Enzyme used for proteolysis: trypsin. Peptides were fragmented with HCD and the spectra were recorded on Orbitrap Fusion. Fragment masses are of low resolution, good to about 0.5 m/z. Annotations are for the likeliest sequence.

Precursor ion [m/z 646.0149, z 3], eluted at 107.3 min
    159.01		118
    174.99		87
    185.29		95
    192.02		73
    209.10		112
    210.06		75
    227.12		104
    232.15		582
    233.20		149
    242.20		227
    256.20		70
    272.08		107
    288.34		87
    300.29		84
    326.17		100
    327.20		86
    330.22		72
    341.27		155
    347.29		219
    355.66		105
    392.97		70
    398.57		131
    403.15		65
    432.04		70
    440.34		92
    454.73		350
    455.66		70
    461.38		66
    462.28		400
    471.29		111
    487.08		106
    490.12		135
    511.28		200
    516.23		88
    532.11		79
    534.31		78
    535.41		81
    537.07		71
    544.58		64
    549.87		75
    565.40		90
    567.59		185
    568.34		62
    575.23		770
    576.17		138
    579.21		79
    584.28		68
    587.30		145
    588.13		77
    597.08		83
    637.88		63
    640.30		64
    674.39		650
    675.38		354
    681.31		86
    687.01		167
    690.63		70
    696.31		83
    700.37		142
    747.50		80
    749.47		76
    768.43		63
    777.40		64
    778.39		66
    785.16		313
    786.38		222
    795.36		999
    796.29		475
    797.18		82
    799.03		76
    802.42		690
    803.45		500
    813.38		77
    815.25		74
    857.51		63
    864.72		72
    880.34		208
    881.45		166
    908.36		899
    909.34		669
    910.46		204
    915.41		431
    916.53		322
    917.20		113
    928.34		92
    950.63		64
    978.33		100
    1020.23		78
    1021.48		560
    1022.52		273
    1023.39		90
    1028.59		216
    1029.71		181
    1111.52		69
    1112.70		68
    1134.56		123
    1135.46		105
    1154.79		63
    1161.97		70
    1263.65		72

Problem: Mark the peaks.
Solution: 174.99 (y1) | 209.10 (b2) | 232.15 (y2) | 288.34 (y5++ or b3-H2O) | 330.22 (y3-NH3) | 341.27 (b6++) | 347.29 (y3) | 403.15 (b4-H2O) | 454.73 (b8++) | 462.28 (y4) | 511.28 (b9++) | 516.23 (b5-H2O) | 534.31 (b5) | 575.23 (y5) | 576.17 (y5 isotope) | 674.39 (y6) | 675.38 (y6 isotope) | 681.31 (b6 or b12++) | 777.40 (b7-H2O) | 778.39 (b7-NH3) | 795.36 (b7 or b14++) | 802.42 (y7) | 864.72 (y15++) | 908.36 (b8) | 909.34 (b8 isotope) | 915.41 (y8) | 916.53 (y8 isotope) | 1021.48 (b9) | 1022.52 (b9 isotope) | 1028.59 (y9) | 1134.56 (b10) | 1135.46 (b10 isotope)

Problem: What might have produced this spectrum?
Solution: AHPDIFNILLQVLDDGR, secure, 99%

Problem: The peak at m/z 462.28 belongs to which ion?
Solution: m/z 462.28 is y4: the last 4 residues (DDGR), charge 1+.

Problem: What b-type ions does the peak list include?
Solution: b2, b5, b6, b8, b9 and b10.

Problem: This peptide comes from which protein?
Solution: Chaperone protein ClpB (clpB, D6GPV1), residues 682 to 698.